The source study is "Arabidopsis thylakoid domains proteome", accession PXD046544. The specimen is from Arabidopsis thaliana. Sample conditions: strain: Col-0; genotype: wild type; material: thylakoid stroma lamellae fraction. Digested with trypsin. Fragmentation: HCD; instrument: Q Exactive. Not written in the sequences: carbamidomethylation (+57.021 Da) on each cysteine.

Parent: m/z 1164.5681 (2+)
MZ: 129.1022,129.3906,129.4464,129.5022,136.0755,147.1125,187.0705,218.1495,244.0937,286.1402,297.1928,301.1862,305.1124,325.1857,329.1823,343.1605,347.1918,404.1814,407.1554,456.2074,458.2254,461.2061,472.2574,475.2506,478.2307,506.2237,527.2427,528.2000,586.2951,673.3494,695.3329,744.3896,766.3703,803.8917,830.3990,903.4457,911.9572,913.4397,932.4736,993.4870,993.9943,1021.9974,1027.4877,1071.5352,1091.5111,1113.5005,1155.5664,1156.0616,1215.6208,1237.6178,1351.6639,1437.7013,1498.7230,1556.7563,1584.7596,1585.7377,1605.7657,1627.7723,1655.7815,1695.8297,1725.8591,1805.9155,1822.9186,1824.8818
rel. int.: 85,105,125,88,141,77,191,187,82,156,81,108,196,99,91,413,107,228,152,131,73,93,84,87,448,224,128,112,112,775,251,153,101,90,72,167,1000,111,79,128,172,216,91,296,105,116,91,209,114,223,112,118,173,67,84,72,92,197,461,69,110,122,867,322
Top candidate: unknown